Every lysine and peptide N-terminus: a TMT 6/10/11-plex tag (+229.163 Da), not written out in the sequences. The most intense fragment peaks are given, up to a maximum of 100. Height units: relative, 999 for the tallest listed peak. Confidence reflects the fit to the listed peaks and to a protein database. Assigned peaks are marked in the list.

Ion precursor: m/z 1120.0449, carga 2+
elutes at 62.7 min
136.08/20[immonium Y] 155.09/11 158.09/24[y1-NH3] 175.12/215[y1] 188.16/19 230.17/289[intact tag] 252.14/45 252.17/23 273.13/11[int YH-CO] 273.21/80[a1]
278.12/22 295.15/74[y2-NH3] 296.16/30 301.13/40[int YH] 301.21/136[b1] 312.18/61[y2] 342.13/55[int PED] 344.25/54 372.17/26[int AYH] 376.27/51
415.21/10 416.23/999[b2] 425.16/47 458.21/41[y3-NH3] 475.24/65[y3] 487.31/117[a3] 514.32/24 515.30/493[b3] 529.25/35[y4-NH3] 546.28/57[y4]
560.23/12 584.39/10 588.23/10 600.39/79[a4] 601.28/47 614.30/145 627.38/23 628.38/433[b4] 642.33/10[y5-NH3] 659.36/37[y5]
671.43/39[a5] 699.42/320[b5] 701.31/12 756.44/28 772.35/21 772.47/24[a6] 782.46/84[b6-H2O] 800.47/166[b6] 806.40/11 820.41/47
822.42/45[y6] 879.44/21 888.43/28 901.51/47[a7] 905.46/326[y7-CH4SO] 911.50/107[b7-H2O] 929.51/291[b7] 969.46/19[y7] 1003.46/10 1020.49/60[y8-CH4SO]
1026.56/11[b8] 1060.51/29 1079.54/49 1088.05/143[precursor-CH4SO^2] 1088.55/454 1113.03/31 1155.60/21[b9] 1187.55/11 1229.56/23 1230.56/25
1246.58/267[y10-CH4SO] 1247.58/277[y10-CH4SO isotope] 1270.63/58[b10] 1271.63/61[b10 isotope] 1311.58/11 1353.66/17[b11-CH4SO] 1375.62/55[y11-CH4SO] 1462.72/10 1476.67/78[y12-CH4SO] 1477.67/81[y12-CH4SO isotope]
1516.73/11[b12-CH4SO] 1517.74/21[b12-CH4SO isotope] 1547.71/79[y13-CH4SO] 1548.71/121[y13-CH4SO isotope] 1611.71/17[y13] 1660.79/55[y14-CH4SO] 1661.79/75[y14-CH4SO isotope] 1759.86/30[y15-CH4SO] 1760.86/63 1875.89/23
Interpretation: ADVLATEPEDM[+15.9949]YIAYHR
Assignment confidence: high
Not ruled out: none in contention
Mass error: -3.4 ppm; Intensity explained: 81%; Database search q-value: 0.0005

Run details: The sample was sourced from Drosophila melanogaster. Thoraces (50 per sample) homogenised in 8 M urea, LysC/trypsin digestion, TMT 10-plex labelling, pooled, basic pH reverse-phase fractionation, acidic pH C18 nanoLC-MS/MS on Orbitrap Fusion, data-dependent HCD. Peptides were generated by digestion with trypsin. Acquisition: HCD on Orbitrap Fusion.